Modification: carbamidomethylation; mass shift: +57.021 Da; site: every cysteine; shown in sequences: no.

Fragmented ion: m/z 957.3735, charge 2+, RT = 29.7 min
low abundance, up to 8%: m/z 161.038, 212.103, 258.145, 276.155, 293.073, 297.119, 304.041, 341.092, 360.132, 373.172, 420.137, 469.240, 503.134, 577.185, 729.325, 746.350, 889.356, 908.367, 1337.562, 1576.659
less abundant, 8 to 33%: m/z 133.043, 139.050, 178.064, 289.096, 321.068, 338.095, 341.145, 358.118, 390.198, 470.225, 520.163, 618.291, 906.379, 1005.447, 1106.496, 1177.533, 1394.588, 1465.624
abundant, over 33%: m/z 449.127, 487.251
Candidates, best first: {"CCQAGCATVCQMPNEK": "99%"}
Modified residues: only the fixed ones
Elemental formula: C72H120N24O27S5
Error: -1.8 ppm
Intensity explained: 83%
Cleavages seen: 13 of 15
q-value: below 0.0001
Observed mass: 1912.732 Da
Peaks accounted for:
276.155,y2
390.198,y3
487.251,y4
618.291,y5
746.350,y6
906.379,y7
1005.447,y8
1106.496,y9
1177.533,y10
1337.562,y11
1394.588,y12
1465.624,y13
321.068,b2
449.127,b3
520.163,b4
577.185,b5
258.145,y2-H2O
373.172,y3-NH3
469.240,y4-H2O
470.225,y4-NH3
729.325,y6-NH3
889.356,y7-NH3
1576.659,y14-NH3
503.134,b4-NH3
133.043,a1
293.073,a2
212.103,int PN
289.096,int CQ
341.145,int PNE
360.132,int CQA
420.137,int CQM

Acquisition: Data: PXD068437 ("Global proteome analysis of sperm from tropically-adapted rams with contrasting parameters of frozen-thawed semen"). Derived from Ovis aries. Recorded for this sample: strain: hair sheep. Proteins were subjected to digestion with trypsin. Mass spectrometer used: Q Exactive Plus.